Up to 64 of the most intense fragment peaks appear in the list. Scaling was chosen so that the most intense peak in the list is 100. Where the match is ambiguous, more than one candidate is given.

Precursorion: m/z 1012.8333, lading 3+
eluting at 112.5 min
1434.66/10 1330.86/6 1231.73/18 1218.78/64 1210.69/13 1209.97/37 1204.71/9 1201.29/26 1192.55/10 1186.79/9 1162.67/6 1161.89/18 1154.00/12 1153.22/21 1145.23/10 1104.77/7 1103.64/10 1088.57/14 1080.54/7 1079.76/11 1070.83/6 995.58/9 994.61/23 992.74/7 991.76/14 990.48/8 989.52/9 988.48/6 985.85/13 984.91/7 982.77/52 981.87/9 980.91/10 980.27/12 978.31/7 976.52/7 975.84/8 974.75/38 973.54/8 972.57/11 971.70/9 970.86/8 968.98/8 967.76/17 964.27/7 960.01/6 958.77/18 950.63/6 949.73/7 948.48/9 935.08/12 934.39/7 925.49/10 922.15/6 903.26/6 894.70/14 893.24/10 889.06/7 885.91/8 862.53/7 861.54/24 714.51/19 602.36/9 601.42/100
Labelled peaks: {"601.42": "y4", "714.51": "y5 +I", "861.54": "y6 +M[Oxidation]", "974.75": "y7 +I", "1103.64": "y8 +E", "1231.73": "y9 +Q", "1330.86": "y10 +V", "894.70": "y15^2", "980.27": "y17^2 +NG", "1192.55": "b12", "1434.66": "b15 +GGQ", "967.76": "b20^2", "1088.57": "b22^2 +EI", "1218.78": "b24^2 +M[Oxidation]I", "989.52": "b10-H2O", "1079.76": "b22-H2O^2", "1153.22": "b23-H2O^2", "602.36": "y4 iso1", "862.53": "y6 iso1", "975.84": "y7 iso1", "1104.77": "y8 iso1"}
Likeliest peptide: GGPPGQFHDNANGGQNGTVQEIM[Oxidation]IPAGK[TMT6plex] (strong)
Mods: oxidation on M23 and a TMT 6/10/11-plex tag on K28
Molecular formula: C126[13C]4H203N38[15N]O43S
Calculated monoisotopic mass: 3035.4722 Da
Explained intensity: 47%
Source protein: Far upstream element-binding protein 2 (Khsrp, Q3U0V1)
Position in protein: 218-245
Protein's organism: Mus musculus
Order taken from the database: G1-A11, G14-Q15, N16-T18, P25-K28

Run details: Sample source (organism): Mus musculus. The protein sample was treated with trypsin for digestion. Instrument = Orbitrap Fusion Lumos; fragmentation = CID. MS2 resolution: low (0.5 m/z tolerance).